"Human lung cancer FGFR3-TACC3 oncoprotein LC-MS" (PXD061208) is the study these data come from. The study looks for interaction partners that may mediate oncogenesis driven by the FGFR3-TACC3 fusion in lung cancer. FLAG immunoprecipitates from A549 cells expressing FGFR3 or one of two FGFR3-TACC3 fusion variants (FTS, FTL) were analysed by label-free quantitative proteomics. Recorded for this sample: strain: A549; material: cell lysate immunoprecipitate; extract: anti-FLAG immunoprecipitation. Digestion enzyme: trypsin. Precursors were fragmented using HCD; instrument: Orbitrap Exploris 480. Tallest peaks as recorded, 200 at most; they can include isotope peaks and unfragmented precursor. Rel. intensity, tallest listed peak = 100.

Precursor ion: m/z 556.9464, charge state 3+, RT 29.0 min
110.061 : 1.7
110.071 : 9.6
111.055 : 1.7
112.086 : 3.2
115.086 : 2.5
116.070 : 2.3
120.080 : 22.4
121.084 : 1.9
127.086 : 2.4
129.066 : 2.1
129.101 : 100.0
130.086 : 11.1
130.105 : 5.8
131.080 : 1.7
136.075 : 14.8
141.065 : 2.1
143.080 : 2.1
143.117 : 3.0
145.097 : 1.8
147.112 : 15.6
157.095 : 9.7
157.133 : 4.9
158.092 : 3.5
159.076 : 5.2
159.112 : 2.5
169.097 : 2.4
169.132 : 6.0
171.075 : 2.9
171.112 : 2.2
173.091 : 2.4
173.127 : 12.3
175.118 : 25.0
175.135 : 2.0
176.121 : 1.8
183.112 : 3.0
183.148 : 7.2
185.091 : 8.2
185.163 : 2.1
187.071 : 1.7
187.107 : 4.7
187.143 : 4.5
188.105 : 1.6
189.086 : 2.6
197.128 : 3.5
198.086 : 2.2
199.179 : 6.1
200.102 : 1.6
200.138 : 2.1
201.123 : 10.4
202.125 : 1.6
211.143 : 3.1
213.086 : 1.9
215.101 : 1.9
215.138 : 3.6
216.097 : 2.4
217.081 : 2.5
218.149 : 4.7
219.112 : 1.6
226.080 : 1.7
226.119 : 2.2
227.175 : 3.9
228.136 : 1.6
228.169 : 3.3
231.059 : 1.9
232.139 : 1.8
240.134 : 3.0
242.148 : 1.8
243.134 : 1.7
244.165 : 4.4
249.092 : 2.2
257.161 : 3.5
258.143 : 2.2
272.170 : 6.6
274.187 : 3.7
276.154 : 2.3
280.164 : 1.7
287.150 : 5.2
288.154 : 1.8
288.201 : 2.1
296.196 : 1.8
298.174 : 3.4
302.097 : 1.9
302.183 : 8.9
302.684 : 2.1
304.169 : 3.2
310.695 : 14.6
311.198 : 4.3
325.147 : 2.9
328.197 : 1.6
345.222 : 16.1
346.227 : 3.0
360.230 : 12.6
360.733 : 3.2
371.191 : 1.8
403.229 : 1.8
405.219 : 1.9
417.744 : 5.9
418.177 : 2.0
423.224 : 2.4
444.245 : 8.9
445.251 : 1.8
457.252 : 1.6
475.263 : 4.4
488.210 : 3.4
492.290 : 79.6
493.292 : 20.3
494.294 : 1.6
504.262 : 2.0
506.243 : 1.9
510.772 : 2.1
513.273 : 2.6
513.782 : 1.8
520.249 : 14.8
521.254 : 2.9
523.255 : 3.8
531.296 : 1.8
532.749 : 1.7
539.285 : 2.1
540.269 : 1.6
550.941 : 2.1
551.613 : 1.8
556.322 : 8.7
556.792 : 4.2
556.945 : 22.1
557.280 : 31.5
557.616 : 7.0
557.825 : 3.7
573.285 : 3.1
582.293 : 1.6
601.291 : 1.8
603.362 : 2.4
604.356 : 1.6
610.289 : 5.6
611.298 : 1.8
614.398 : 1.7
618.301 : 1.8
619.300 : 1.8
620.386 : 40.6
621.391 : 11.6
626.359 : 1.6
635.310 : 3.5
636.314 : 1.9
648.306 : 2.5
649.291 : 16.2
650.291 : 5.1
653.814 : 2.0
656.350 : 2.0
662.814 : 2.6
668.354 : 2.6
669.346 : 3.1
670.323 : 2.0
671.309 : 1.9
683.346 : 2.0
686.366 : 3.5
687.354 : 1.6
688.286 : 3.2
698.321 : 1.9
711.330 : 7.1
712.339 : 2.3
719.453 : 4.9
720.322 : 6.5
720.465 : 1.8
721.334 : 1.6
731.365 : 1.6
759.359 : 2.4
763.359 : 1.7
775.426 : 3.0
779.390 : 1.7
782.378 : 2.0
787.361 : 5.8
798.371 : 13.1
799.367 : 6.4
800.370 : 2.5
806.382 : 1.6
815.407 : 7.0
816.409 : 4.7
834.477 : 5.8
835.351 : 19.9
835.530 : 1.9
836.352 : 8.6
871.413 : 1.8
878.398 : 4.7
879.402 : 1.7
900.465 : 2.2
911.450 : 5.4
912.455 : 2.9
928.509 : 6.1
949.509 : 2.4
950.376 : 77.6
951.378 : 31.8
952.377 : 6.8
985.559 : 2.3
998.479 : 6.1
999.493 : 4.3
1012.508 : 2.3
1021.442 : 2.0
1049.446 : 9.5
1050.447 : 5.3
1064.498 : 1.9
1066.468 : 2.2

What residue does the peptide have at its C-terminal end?
R (arginine).

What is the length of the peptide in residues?
14 residues in total.

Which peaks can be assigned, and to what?
175.118 is y1+ | 274.187 is y2+ | 345.222 is y3+ | 492.290 is y4+ | 620.386 is y5+ | 310.695 is y5++ | 719.453 is y6+ | 360.230 is y6++ | 834.477 is y7+ | 417.744 is y7++ | 949.509 is y8+ | 475.263 is y8++ | 510.772 is y9++ | 405.219 is b3+ | 520.249 is b4+ | 649.291 is b5+ | 325.147 is b5++ | 720.322 is b6+ | 835.351 is b7+ | 418.177 is b7++ | 950.376 is b8+ | 1049.446 is b9+ | 662.814 is b11++ | 698.321 is b12++ | 158.092 is y1-NH3+ | 257.161 is y2-NH3+ | 328.197 is y3-NH3+ | 603.362 is y5-NH3+ | 302.183 is y5-NH3++ | 287.150 is b2-NH3+ | 550.941 is prec-H2O+++ | 556.945 is prec+++ | 143.117 is AV-CO internal | 159.076 is AD-CO internal | 171.112 is AV internal | 187.071 is AD internal | 187.107 is DV-CO internal | 189.086 is TD-CO internal | 215.101 is DV internal | 217.081 is TD internal | 219.112 is FA internal | 228.169 is VK internal | 231.059 is DD internal | 302.097 is ADD internal | 112.086 is imm(R-NH3) | 120.080 is imm(F) | 121.084 is imm(F) isotope | 176.121 is y1+ isotope | 288.154 is b2-NH3+ isotope | 302.684 is y5-NH3++ isotope | 311.198 is y5++ isotope | 346.227 is y3+ isotope | 360.733 is y6++ isotope | 493.292 is y4+ isotope | 494.294 is y4+ 2nd isotope | 521.254 is b4+ isotope | 557.280 is prec+++ isotope | 557.616 is prec+++ 2nd isotope | 621.391 is y5+ isotope | 650.291 is b5+ isotope | 836.352 is b7+ isotope | 951.378 is b8+ isotope | 952.377 is b8+ 2nd isotope | 1050.447 is b9+ isotope

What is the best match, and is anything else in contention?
{"FRTDEADDVKFAVR": 0.99}